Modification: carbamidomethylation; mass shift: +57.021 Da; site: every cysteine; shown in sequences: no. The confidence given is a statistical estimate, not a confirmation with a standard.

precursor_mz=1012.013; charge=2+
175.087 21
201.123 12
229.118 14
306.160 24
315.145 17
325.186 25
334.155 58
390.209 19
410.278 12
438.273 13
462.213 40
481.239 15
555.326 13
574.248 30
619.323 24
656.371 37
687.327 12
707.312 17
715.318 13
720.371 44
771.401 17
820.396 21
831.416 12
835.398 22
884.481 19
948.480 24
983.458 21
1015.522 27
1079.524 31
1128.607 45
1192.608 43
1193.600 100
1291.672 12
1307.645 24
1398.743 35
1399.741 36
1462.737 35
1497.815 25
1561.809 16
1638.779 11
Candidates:
1. FWQVGNVLMLDTPTM(ox)VR (firm)
PTMs: oxidation on M15
Molecular formula: C91H143N23O25S2
Share of listed intensity explained: 63%
Bonds covered: 10 of 16
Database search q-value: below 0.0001
Source protein: Prepilin-type N-terminal cleavage/methylation domain-containing protein (Bd2724, Q6MJP6)
Organism: Bdellovibrio bacteriovorus
Measured neutral mass: 2022.011 Da
Assignments: {"y(5)": 619.32, "y(6)": 720.37, "y(7)": 835.40, "y(8)": 948.48, "y(9)": 1079.52, "y(10)": 1192.61, "y(11)": 1291.67, "y(13)": 1462.74, "y(14)": 1561.81, "b(2)": 334.16, "b(3)": 462.21, "b(7)": 831.42, "y(5)-CH4SO": 555.33, "y(6)-CH4SO": 656.37, "y(7)-CH4SO": 771.40, "y(8)-CH4SO": 884.48, "y(9)-CH4SO": 1015.52, "y(10)-CH4SO": 1128.61, "y(13)-CH4SO": 1398.74, "y(14)-CH4SO": 1497.82, "b(6)-NH3": 715.32, "a(2)": 306.16, "y(13)-CH4SO isotope": 1399.74}

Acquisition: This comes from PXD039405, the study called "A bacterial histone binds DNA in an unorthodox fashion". Recorded for this sample: organism: Bdellovibrio bacteriovorus; material: cells; extract: whole cell extract; method: Q Exactive, HCD, 120 min gradient. Digestion protease: trypsin. MS/MS fragmentation: HCD.